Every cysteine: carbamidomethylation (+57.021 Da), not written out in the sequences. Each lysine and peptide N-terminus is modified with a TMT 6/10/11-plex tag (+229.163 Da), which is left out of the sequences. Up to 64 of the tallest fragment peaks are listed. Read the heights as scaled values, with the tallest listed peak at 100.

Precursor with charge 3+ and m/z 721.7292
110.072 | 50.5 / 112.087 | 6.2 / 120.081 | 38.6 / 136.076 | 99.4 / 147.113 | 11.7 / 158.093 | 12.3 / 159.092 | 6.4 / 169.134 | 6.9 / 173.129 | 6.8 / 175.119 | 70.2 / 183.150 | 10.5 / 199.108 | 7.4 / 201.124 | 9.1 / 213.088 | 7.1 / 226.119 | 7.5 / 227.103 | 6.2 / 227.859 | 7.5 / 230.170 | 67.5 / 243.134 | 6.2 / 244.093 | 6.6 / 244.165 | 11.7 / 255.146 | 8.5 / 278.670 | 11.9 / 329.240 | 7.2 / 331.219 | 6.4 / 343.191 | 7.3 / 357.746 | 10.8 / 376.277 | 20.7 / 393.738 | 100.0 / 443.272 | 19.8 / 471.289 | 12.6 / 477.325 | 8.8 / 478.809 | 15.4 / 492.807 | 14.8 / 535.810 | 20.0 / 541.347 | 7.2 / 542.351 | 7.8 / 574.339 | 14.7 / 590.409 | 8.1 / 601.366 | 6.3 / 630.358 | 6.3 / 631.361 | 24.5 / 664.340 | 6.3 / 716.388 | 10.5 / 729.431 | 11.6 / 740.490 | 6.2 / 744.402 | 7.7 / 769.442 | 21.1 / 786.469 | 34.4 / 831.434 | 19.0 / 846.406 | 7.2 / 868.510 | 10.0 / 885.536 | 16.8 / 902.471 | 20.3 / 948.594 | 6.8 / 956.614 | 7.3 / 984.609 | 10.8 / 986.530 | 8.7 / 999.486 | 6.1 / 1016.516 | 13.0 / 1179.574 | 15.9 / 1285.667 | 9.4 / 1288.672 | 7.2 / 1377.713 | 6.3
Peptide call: TRIADVVYNASNNELVR, probability 99%
Modified residues: only the fixed ones; Formula: C90[13C]4H156N27[15N]O30; Theoretical neutral mass: 2162.1647 Da; Intensity explained: 63%; Cleavages seen: 11 of 16; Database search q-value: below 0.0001; Measured neutral mass: 2162.166 Da
Peak assignments: 112.09 immonium R-NH3; 136.08 immonium Y; 158.09 y1-NH3+; 175.12 y1+; 230.17 whole tag; 243.13 int. EL; 244.09 int. NE; 244.17 b2++; 331.22 b1+; 393.74 b5++; 443.27 b6++; 492.81 b7++; 574.34 b8++; 630.36 y5+; 631.36 b9++; 744.40 y6+; 769.44 b5-NH3+; 786.47 b5+; 831.43 y7+; 868.51 b6-NH3+; 885.54 b6+; 902.47 y8+; 956.61 a7+; 984.61 b7+; 986.53 b16-NH3++; 999.49 y9-NH3+; 1016.52 y9+; 1179.57 y10+; 1377.71 y12+

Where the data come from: The specimen is from Drosophila melanogaster. The sample: extract: iPOND streptavidin pull-down of EdU-labelled nascent chromatin; multiplexed conditions: EdU pulse and thymidine chase replicates. Protease used: trypsin. Fragmentation | HCD.